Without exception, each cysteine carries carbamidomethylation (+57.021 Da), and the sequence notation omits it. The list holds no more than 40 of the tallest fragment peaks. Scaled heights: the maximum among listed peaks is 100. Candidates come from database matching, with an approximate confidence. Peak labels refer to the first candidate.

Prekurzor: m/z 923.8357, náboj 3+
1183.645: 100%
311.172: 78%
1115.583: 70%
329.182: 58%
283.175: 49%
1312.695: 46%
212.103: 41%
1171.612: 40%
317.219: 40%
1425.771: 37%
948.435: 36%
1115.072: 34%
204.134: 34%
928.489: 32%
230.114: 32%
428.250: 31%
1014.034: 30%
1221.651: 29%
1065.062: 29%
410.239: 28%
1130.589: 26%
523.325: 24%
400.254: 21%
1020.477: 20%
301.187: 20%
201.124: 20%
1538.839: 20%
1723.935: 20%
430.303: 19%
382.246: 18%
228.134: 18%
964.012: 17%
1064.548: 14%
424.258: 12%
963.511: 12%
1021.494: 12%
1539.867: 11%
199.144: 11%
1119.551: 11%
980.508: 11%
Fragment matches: 199.144 int VV; 201.124 int TV; 204.134 y(2); 212.103 b(3)-18; 228.134 int QV; 230.114 b(3); 301.187 a(4); 311.172 b(4)-18; 317.219 y(3); 329.182 b(4); 400.254 a(5); 410.239 b(5)-18; 428.250 b(5); 430.303 y(4); 523.325 b(6)-18; 963.511 y(17)^2; 964.012 y(17)^2+i; 1014.034 y(18)^2; 1064.548 y(19)^2; 1115.072 y(20)^2; 1115.583 y(20)^2+i; 1171.612 y(21)^2; 1183.645 y(10); 1312.695 y(11); 1425.771 y(12); 1538.839 y(13); 1723.935 y(15)
Suggested sequence: AGTVVLTTTAMNALLEPYHEQVILGK, near certain, 99%
Mods: none; Formula: C124H205N31O38S; Monoisotopic mass: 2768.4783 Da; Mass error: +2.5 ppm; Matched intensity: 75%; Species: Nematostella vectensis; Neutral mass: 2768.485 Da; Order taken from the database: A1-T3, A10-M11, N12-A13, P17-V22, G25-K26

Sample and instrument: The sample derives from Nematostella vectensis. The digesting enzyme was trypsin. MS/MS on Q Exactive, fragmentation by HCD.